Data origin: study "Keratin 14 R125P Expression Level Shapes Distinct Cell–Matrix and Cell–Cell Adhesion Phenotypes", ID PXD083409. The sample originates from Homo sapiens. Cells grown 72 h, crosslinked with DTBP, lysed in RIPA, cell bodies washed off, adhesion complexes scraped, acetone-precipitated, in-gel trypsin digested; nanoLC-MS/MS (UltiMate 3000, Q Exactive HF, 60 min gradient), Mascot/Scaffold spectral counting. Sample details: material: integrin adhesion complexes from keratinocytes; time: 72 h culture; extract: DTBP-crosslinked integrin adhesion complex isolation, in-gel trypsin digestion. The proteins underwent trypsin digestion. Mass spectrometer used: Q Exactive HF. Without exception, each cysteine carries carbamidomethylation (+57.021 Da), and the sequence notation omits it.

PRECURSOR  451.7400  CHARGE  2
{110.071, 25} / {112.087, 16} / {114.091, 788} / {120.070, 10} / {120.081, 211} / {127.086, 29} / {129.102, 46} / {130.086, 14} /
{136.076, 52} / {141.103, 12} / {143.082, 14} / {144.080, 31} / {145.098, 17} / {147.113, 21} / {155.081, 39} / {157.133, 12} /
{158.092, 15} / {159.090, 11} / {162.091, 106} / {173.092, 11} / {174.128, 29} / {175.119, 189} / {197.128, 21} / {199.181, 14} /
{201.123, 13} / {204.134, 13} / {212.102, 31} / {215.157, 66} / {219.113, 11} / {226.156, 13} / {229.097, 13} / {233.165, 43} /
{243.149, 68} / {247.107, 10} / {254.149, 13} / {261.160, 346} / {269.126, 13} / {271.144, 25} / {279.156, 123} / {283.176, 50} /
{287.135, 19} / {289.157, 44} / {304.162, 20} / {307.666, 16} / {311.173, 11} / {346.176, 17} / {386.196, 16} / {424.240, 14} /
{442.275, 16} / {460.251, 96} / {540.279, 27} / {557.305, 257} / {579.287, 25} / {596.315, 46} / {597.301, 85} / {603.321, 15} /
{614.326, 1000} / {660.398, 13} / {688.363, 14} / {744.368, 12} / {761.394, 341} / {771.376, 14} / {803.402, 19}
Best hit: (+42.01)-VFGPGVER, probability 80%
Precursor neutral mass: 901.465 Da
What each peak is: 614.326 = y6+, 114.091 = a1+, 261.160 = a2+, 761.394 = y7+, 557.305 = y5+, 120.081 = Imm-F, 175.119 = y1+, 279.156 = y5++, 460.251 = y4+, 597.301 = y6-NH3+, 596.315 = y6-H2O+, 289.157 = b2+, 155.081 = GP internal, 212.102 = GPG internal, 127.086 = GP-CO internal, 540.279 = y5-NH3+, 271.144 = b2-H2O+, 304.162 = y2+, 287.135 = y2-NH3+, 346.176 = b3+, 307.666 = y6++, 112.087 = Imm-R-NH3, 158.092 = y1-NH3+, 254.149 = PGV internal, 744.368 = y7-NH3+, 311.173 = GPGV internal